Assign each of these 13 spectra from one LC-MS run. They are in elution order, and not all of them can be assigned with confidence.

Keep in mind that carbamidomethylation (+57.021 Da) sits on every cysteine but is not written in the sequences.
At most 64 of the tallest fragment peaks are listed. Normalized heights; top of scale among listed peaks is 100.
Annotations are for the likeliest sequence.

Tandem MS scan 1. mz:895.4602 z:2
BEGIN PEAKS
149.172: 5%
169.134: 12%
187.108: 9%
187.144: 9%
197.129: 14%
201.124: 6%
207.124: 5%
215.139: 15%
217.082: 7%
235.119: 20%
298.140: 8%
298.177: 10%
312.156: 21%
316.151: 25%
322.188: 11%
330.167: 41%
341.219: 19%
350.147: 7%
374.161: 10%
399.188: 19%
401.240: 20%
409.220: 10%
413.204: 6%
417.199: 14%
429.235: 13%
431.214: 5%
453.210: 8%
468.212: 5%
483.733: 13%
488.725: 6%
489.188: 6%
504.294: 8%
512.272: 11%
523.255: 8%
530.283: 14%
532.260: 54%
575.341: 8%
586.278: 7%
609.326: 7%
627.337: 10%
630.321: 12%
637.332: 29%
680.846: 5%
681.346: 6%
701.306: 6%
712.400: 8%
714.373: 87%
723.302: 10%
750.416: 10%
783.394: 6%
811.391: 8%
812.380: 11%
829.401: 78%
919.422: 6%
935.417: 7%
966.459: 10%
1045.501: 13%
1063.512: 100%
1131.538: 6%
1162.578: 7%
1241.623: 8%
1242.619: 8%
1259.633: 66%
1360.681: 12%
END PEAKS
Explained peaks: 1063.512 = y9, 714.373 = y6, 829.401 = y7, 1259.633 = y11, 532.260 = y9++, 330.167 = b3, 316.151 = int(TDV), 312.156 = b3-H2O, 401.240 = a4, 235.119 = int(PH), 341.219 = y3, 215.139 = b2, 417.199 = int(TDVT), 530.283 = b5, 197.129 = b2-H2O, 483.733 = y8++, 429.235 = b4, 1360.681 = y12, 630.321 = y11++, 512.272 = b5-H2O, 812.380 = y7-NH3, 374.161 = int(GCR), 627.337 = b6, 966.459 = y8, 298.177 = int(VTP), 723.302 = int(PHN(deam)GCR), 187.144 = a2, 298.140 = int(TDV-H2O), 609.326 = b6-H2O, 1162.578 = y10, 217.082 = int(TD), 350.147 = int(PHN(deam)), 489.188 = int(N(deam)GCR), 681.346 = y12++ 13C, 413.204 = int(DVTP), 201.124 = int(VT), 680.846 = y12++, 207.124 = int(PH-CO)
Candidate peptides:
- ITDVTPVPHN(deam)GCRPPK picked at isotope +1, 0.80
- none of these, 0.20

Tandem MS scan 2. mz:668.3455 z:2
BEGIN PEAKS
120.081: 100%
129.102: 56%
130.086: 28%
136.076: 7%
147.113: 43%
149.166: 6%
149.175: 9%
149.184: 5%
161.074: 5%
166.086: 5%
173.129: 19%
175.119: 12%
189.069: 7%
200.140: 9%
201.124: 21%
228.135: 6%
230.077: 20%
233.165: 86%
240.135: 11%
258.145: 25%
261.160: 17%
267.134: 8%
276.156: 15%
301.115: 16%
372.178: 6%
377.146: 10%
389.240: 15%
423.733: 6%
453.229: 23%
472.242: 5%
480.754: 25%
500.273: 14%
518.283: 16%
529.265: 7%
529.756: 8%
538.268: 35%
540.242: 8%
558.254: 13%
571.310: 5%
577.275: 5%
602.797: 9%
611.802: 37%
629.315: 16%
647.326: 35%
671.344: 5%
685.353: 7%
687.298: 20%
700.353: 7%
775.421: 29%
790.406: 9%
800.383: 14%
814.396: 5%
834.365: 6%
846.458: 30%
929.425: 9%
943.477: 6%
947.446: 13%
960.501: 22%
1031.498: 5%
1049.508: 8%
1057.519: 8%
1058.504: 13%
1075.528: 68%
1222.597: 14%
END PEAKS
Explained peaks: 120.081 = immonium F, 233.165 = a2, 1075.528 = y9, 129.102 = y1-H2O, 147.113 = y1, 611.802 = y10++, 538.268 = y9++, 647.326 = y5, 846.458 = y7, 775.421 = y6, 130.086 = y1-NH3, 258.145 = y2-H2O, 480.754 = y8++, 960.501 = y8, 230.077 = int(N(deam)N), 261.160 = b2, 629.315 = y5-H2O, 518.283 = y4, 301.115 = int(N(deam)NA), 389.240 = y3, 276.156 = y2, 1222.597 = y10, 500.273 = y4-H2O, 1058.504 = y9-NH3, 947.446 = b8, 377.146 = int(FN(deam)N), 200.140 = int(AK), 602.797 = y10-H2O++, 529.756 = y9-NH3++, 1057.519 = y9-H2O, 529.265 = y9-H2O++, 943.477 = y8-NH3, 372.178 = int(EEL), 423.733 = y7++, 472.242 = y8-NH3++
Candidate peptides:
- IFN(deam)NAKEELEK, 0.99
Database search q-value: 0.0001; Residues the ladder does not order: none

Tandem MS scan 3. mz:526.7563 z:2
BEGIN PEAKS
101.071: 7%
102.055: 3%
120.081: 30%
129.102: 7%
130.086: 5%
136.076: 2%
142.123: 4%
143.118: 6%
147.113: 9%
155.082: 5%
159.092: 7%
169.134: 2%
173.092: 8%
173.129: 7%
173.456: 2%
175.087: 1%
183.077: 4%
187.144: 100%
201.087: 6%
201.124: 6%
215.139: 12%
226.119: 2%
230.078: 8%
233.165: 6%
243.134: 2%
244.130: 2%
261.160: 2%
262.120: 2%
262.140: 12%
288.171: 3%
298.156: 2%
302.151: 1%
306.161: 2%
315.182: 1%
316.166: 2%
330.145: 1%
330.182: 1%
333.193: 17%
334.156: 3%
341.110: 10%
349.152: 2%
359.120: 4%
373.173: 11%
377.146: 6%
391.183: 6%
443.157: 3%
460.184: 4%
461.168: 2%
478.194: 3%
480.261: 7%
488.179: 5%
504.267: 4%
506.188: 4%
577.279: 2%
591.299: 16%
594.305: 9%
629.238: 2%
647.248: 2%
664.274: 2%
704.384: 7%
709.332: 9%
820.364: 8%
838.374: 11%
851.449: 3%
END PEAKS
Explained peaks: 187.144 = a2, 120.081 = immonium F, 333.193 = y2, 215.139 = b2, 838.374 = y6, 341.110 = int(EN(deam)N-H2O), 147.113 = y1, 709.332 = y5, 594.305 = y4, 820.364 = y6-H2O, 230.078 = int(N(deam)N), 129.102 = y1-H2O, 480.261 = y3, 159.092 = immonium W, 377.146 = int(N(deam)NF), 130.086 = y1-NH3, 359.120 = int(EN(deam)N), 506.188 = int(EN(deam)NF), 334.156 = int(FW), 102.055 = immonium E, 316.166 = y2-NH3, 306.161 = int(FW-CO), 243.134 = int(LE), 577.279 = y4-NH3, 262.120 = int(NF), 315.182 = y2-H2O
Candidate peptides:
- TLEN(deam)NFWK, 0.98
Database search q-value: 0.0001; Residues the ladder does not order: T1-L2

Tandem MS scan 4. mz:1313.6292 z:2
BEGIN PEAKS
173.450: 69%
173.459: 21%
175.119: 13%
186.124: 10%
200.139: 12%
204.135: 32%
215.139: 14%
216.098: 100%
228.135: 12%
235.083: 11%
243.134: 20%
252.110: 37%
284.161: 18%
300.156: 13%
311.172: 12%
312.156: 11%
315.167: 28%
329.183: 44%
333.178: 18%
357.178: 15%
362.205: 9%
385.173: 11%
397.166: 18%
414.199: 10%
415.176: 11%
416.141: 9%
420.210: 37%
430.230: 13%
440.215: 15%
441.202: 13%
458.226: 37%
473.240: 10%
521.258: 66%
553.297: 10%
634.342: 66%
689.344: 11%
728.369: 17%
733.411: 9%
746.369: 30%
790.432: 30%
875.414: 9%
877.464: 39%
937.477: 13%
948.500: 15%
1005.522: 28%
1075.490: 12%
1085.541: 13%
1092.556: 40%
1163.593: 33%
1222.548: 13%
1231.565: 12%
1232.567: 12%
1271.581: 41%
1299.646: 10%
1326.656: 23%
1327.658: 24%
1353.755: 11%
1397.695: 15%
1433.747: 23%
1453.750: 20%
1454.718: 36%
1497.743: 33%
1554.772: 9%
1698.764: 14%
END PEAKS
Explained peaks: 216.098 = b2, 521.258 = y5, 634.342 = y6, 329.183 = b3, 1092.556 = y12, 877.464 = y9, 420.210 = y4, 458.226 = b4, 1454.718 = y16, 1163.593 = y13, 204.135 = y2, 790.432 = y8, 1005.522 = y11, 315.167 = y3-H2O, 1327.658 = y14 13C, 1326.656 = y14, 243.134 = int(IE), 333.178 = y3, 948.500 = y10, 440.215 = b4-H2O, 357.178 = int(NIE), 1397.695 = y15, 215.139 = int(IT), 441.202 = b4-NH3, 430.230 = a4, 228.135 = int(NI), 311.172 = b3-H2O, 200.139 = int(NI-CO), 312.156 = b3-NH3, 553.297 = b5-H2O, 186.124 = y2-H2O, 733.411 = y7, 416.141 = int(N(deam)GEN)
Candidate peptides:
- TNIELN(deam)GENSVGAYASGASGVITSEGK, 0.65
- TNIELNGEN(deam)SVGAYASGASGVITSEGK, 0.20

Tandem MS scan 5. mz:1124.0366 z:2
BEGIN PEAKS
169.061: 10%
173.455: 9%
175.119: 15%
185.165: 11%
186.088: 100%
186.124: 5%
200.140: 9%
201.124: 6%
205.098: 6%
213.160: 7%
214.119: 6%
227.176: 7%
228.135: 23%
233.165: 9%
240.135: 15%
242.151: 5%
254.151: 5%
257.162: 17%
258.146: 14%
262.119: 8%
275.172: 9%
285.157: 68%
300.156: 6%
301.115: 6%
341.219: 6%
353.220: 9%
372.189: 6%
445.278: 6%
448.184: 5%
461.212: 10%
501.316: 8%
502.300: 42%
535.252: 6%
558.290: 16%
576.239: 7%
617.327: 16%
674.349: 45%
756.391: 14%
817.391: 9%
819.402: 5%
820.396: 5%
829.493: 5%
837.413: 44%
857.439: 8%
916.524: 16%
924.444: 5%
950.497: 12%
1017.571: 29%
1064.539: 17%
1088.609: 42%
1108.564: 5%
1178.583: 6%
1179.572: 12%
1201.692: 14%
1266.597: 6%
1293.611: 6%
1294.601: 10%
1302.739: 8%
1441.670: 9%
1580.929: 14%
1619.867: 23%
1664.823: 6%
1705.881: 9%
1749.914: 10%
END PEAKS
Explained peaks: 186.088 = b2, 285.157 = b3, 674.349 = y7, 837.413 = y8, 502.300 = y5, 228.135 = int(NI), 1064.539 = y10, 257.162 = a3, 617.327 = y6, 258.146 = y2-NH3, 1179.572 = y11, 950.497 = y9, 185.165 = int(VI-CO), 169.061 = b2-NH3, 1294.601 = y12, 200.140 = int(NI-CO), 1441.670 = y13, 275.172 = y2, 213.160 = int(VI), 445.278 = y4, 214.119 = int(NV), 186.124 = int(NV-CO), 242.151 = int(LQ), 819.402 = y8-H2O
Candidate peptides:
- ANVIGTSYFDN(deam)NIYGDGGLQK, 0.90
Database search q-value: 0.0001; Residues the ladder does not order: A1-N2, I4-Y8, G18-L19, Q20-K21

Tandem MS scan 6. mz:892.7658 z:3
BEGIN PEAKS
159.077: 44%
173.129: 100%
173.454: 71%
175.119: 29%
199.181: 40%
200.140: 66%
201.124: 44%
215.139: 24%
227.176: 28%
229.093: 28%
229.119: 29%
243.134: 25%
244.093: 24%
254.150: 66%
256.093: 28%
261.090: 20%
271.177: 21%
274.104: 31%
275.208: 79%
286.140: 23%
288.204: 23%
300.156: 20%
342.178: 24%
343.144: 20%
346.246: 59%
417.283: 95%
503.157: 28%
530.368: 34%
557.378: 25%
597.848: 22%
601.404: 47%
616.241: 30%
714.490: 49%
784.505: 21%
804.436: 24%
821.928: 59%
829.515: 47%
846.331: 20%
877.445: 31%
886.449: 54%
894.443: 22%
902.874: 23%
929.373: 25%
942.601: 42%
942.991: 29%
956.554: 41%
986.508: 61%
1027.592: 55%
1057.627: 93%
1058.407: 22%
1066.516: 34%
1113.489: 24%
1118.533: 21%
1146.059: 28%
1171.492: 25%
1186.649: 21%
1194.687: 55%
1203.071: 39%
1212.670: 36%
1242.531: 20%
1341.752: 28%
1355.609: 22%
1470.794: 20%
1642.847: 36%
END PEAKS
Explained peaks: 173.129 = int(SI-CO), 417.283 = y4, 1057.627 = y10, 275.208 = y2, 200.140 = int(AK), 254.150 = b3-H2O, 986.508 = y18++, 346.246 = y3, 821.928 = y15++, 1194.687 = y11, 886.449 = y16++, 714.490 = y7, 601.404 = y6, 829.515 = y8, 201.124 = int(SI), 159.077 = b2, 942.601 = y9, 1203.071 = y22++, 1642.847 = y15, 530.368 = y5, 1066.516 = y19++, 274.104 = int(N(deam)GT), 877.445 = y16-H2O++, 942.991 = y17++, 229.119 = int(IN(deam)), 1341.752 = y12, 256.093 = int(N(deam)GT-H2O), 243.134 = int(IE), 215.139 = int(IE-CO), 286.140 = int(IN(deam)G), 597.848 = y11++, 271.177 = int(AAK), 300.156 = int(IEG), 1470.794 = y13
Candidate peptides:
- ASIN(deam)GTCSIEGDEFHDIDIAIAAKK, 0.90
Residues the ladder does not order: A1-S2, N4-T6, G11-D12

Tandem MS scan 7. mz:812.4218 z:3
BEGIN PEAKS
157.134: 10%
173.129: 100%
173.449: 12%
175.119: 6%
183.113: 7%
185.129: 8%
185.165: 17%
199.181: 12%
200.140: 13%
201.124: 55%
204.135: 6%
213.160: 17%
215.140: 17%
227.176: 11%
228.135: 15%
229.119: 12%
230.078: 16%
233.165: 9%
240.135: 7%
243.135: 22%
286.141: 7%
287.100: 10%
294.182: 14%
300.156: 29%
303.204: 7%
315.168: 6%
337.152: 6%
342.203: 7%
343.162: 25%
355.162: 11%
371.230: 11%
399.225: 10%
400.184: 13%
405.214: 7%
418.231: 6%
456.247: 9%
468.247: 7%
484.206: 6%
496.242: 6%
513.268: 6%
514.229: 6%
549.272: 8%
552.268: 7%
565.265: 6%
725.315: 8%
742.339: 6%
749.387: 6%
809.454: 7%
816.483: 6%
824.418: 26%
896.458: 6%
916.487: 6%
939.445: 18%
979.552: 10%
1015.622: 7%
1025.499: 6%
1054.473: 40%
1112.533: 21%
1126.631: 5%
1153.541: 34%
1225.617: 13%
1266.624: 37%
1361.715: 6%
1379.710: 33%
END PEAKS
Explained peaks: 173.129 = a2, 201.124 = b2, 1054.473 = y9, 1266.624 = y11, 1153.541 = y10, 1379.710 = y12, 824.418 = y7, 343.162 = int(LDN), 939.445 = y8, 185.165 = int(LV-CO), 213.160 = int(LV), 230.078 = int(DN), 228.135 = int(LN), 294.182 = y2, 400.184 = int(LDNG), 200.140 = int(LN-CO), 199.181 = int(LL-CO), 229.119 = int(LD), 227.176 = int(LL), 287.100 = int(DNG), 456.247 = int(LLDN), 342.203 = int(LLD), 405.214 = y3-H2O, 183.113 = b2-H2O, 552.268 = y4, 749.387 = y6-H2O
Candidate peptides:
- SLLDNGLNDILLVDDGSKEEFK picked at isotope +1, 0.80
- SLLDN(deam)GLNDILLVDDGSKEEFK, 0.10
A deamidated peptide is hard to tell from a heavier isotope of the unmodified one.

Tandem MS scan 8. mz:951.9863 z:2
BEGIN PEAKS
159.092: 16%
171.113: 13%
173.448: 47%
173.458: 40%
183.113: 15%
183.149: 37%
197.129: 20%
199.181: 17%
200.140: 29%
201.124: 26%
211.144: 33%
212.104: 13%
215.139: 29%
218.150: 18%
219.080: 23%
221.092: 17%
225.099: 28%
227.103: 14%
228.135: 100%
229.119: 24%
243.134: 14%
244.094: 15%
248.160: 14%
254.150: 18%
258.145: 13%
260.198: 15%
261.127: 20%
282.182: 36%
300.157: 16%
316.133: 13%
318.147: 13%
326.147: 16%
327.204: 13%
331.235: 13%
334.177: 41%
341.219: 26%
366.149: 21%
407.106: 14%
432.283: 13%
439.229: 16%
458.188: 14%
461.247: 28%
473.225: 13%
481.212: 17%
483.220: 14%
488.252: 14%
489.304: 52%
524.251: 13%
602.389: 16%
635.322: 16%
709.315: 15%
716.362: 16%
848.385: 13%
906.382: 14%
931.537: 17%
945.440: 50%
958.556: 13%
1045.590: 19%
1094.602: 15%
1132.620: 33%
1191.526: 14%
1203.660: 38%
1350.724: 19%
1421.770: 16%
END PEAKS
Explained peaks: 489.304 = y5, 334.177 = b3, 1203.660 = y12, 1132.620 = y11, 200.140 = y2-H2O, 201.124 = y2-NH3, 366.149 = int(M(ox)AF), 1045.590 = y10, 1350.724 = y13, 218.150 = y2, 481.212 = b4, 221.092 = b2, 602.389 = y6, 635.322 = b6-CH4SO, 1421.770 = y14, 488.252 = b5-CH4SO, 331.235 = y3, 432.283 = y4, 318.147 = int(GLM(ox)), 958.556 = y9
Candidate peptides:
- YGLM(ox)AFASSLDQIGTLAK picked at isotope +1, 0.99
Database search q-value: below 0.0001; Residues the ladder does not order: Y1-G2, L10-Q12, A17-K18

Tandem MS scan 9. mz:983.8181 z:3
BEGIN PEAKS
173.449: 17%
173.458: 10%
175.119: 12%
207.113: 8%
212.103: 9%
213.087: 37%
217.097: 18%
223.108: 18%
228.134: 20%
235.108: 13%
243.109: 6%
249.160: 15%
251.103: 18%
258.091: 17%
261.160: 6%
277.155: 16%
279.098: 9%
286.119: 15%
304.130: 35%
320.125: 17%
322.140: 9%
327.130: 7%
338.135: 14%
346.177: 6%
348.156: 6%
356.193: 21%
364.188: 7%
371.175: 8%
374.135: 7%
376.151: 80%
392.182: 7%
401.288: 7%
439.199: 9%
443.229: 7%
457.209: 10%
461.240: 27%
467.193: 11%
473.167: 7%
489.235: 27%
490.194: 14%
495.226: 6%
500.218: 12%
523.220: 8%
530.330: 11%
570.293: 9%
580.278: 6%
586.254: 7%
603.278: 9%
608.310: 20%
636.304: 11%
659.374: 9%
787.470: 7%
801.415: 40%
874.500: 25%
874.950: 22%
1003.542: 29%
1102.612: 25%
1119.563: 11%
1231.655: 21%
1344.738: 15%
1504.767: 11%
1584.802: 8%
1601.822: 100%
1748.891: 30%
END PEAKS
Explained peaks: 1601.822 = y13, 376.151 = int(PDY), 801.415 = y13++, 213.087 = int(PD), 304.130 = b3-H2O, 1748.891 = y14, 1003.542 = y8, 489.235 = int(PDYI), 1102.612 = y9, 874.500 = y7, 874.950 = y14++, 1231.655 = y10, 228.134 = int(LN), 251.103 = int(SY), 223.108 = int(SY-CO), 217.097 = b2-H2O, 258.091 = int(PC), 320.125 = int(SSY-H2O), 277.155 = int(YL), 1344.738 = y11, 249.160 = int(YL-CO), 338.135 = int(SSY), 490.194 = int(NPDY), 235.108 = b2, 175.119 = y1, 500.218 = int(PCLE), 467.193 = b4-H2O, 1504.767 = y12, 636.304 = int(PDYIF), 530.330 = y4, 212.103 = int(NP), 659.374 = y5, 279.098 = int(DY), 322.140 = b3, 1584.802 = y13-NH3, 207.113 = a2, 371.175 = int(PCL), 327.130 = int(NPD), 392.182 = int(DYI), 364.188 = int(SYL), 401.288 = y3, 787.470 = y6, 261.160 = int(IF), 346.177 = int(SYL-H2O), 580.278 = b5-H2O
Candidate peptides:
- FSSYLNPDYIFPCLEVESKEEIIR picked at isotope +1, 0.90
- FSSYLN(deam)PDYIFPCLEVESKEEIIR, 0.05
A deamidated peptide is hard to tell from a heavier isotope of the unmodified one.
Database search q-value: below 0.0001; Residues the ladder does not order: F1-S2, Y4-I10

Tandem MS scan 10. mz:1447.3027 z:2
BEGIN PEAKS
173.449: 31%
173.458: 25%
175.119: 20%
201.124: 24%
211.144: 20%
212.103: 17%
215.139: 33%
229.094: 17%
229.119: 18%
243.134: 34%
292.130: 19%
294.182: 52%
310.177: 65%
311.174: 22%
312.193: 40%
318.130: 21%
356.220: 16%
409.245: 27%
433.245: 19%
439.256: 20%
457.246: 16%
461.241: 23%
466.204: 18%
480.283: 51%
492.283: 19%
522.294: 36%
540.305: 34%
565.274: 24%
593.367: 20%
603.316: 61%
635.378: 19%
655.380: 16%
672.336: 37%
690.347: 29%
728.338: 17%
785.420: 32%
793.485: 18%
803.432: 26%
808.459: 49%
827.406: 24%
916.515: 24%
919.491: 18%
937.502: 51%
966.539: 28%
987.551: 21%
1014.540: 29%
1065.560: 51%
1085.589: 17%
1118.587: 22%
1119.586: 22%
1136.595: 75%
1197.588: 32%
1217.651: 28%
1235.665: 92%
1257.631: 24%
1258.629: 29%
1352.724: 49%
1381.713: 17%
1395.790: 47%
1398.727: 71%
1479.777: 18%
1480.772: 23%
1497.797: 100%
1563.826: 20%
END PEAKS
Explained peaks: 1497.797 = b13, 1235.665 = b11, 1136.595 = b10, 1398.727 = b12, 310.177 = y2, 603.316 = int(PLTYQ), 294.182 = int(PLT-H2O), 1065.560 = b9, 937.502 = b8, 480.283 = y4, 808.459 = b7, 1395.790 = y12, 312.193 = int(PLT), 243.134 = b2, 540.305 = b5-H2O, 215.139 = a2, 690.347 = int(PLTYQS), 1217.651 = b11-H2O, 409.245 = y3, 201.124 = int(SL), 1480.772 = b13-NH3, 1119.586 = b10-H2O 13C, 1118.587 = b10-H2O, 439.256 = b4-H2O, 593.367 = y5, 211.144 = int(PL), 292.130 = int(YQ), 433.245 = int(AVYV), 466.204 = int(HEQA), 1479.777 = b13-H2O, 793.485 = y7, 919.491 = b8-H2O, 1381.713 = b12-NH3, 356.220 = b3
Candidate peptides:
- EILTTLHEQAVYVPLTYQSLIAVYK picked at isotope +1, 0.99
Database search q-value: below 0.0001; Residues the ladder does not order: E1-I2, T4-H7, P14-Q18, S19-L20, Y24-K25

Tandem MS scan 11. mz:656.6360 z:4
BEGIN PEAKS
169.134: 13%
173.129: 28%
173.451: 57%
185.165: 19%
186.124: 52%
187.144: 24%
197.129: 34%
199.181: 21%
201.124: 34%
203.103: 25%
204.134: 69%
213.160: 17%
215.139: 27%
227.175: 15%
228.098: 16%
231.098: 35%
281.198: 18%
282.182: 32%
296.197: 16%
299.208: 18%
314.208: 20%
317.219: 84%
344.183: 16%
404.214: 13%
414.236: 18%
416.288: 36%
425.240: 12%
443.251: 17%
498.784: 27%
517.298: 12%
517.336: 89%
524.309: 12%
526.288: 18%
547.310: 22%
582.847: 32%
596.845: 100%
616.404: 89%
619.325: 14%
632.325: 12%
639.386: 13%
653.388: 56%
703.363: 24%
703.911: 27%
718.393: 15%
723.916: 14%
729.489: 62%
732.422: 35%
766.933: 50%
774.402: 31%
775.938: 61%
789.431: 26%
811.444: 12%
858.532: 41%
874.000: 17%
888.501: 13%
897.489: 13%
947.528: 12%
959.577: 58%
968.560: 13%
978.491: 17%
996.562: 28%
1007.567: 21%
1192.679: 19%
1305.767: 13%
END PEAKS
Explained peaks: 596.845 = b12++, 616.404 = y6, 517.336 = y5, 317.219 = y3, 204.134 = y2, 729.489 = y7, 775.938 = b16++, 959.577 = y9, 653.388 = b13++, 186.124 = b2, 766.933 = b16-H2O++, 858.532 = y8, 416.288 = y4, 231.098 = int(TE), 732.422 = b15++, 197.129 = int(VP), 201.124 = int(SI), 282.182 = b3-NH3, 996.562 = b10, 173.129 = int(SI-CO), 703.911 = b14++, 215.139 = int(IT), 498.784 = b10++, 203.103 = int(TE-CO), 187.144 = int(IT-CO), 547.310 = b11++, 314.208 = int(VIT), 185.165 = int(VI-CO), 1192.679 = b12, 299.208 = b3, 414.236 = b4, 281.198 = b3-H2O, 443.251 = int(TELV), 874.000 = b18-H2O++, 213.160 = int(VI), 296.197 = int(VPV), 344.183 = int(ITE), 1305.767 = b13, 968.560 = a10, 897.489 = b9, 169.134 = int(VP-CO), 947.528 = b19++
Candidate peptides:
- GKLDGAAQRVPVITGSITELVTVLGK picked at isotope +1, 0.99
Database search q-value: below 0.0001; Residues the ladder does not order: G1-K2, G5-R9, G25-K26

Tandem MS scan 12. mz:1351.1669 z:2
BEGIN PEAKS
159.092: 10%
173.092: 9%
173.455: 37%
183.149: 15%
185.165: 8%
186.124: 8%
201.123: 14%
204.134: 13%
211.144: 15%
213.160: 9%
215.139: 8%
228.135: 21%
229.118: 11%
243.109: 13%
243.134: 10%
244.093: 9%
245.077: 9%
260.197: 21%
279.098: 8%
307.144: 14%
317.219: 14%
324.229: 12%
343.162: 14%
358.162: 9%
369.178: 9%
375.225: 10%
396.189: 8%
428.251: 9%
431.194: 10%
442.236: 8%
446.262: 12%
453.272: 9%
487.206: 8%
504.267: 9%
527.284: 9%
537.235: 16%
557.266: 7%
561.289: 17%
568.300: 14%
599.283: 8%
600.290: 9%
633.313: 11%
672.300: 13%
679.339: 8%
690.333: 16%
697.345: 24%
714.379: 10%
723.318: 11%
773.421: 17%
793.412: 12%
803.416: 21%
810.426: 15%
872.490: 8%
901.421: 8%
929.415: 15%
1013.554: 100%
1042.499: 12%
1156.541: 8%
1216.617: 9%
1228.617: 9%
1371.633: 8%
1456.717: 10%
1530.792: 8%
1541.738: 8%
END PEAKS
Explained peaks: 260.197 = y2, 929.415 = b8, 201.123 = a2, 672.300 = b6, 1042.499 = b9, 633.313 = y5, 229.118 = b2, 375.225 = y3, 159.092 = immonium W, 1216.617 = y10, 504.267 = y4, 358.162 = int(EDL), 1371.633 = b12, 1156.541 = b10, 901.421 = a8, 1541.738 = b14, 487.206 = int(LEED), 557.266 = b5
Candidate peptides:
- DLGRDDAWINSQIGWNLLEEDLK picked at isotope +1, 0.98
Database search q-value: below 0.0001; Residues the ladder does not order: D1-L2, G3-D5, A7-W8, S11-Q12, W15-L18, L22-K23

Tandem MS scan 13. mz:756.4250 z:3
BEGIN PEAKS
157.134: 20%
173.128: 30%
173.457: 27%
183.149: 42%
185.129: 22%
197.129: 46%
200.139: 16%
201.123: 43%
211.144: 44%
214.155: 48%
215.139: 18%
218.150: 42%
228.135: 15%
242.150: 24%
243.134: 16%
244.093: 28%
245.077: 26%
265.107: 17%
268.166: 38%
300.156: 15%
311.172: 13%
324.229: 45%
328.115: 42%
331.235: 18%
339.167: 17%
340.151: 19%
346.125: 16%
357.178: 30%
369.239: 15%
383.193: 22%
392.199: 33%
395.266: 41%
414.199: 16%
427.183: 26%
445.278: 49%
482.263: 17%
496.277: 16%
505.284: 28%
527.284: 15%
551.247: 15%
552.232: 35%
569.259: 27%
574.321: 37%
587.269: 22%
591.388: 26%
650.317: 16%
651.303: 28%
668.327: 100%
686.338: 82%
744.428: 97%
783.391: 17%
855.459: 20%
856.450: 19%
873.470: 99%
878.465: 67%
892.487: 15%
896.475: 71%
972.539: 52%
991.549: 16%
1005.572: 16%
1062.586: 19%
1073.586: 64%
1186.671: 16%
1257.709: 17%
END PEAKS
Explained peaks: 668.327 = b6-H2O, 873.470 = y8, 744.428 = y7, 686.338 = b6, 896.475 = b8, 878.465 = b8-H2O, 1073.586 = y10, 972.539 = y9, 445.278 = y4, 214.155 = a2, 197.129 = int(VP), 324.229 = int(PII), 211.144 = int(PI), 201.123 = y2-NH3, 328.115 = int(DET-H2O), 218.150 = y2, 183.149 = int(PI-CO), 395.266 = int(PIIA), 574.321 = y5, 357.178 = b3, 244.093 = int(EN), 569.259 = b5-H2O, 245.077 = int(DE), 242.150 = b2, 587.269 = b5, 185.129 = int(IA), 157.134 = int(IA-CO), 855.459 = y8-H2O, 1062.586 = b10-H2O, 856.450 = y8-NH3, 340.151 = b3-NH3, 331.235 = y3, 215.139 = int(LT), 1257.709 = y12, 339.167 = b3-H2O, 783.391 = b7, 991.549 = b9-H2O, 346.125 = int(DET), 1186.671 = y11, 200.139 = y2-H2O, 243.134 = int(LE), 414.199 = int(GLEN), 228.135 = int(NI), 300.156 = int(EGL)
Candidate peptides:
- QIDETVPIIALTVEGLENIAK picked at isotope +1, 0.99
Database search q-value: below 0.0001; Residues the ladder does not order: Q1-I2, E4-T5, G15-L16, A20-K21

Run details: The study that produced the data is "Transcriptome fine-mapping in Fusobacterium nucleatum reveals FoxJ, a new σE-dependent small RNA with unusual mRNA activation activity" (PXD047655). Sample from Fusobacterium nucleatum subsp. nucleatum ATCC 23726. The sample: strain: ATCC 23726; material: cells; genome: NZ_CP028109.1. Proteolytic enzyme: trypsin. Instrument = Orbitrap Fusion; fragmentation = HCD.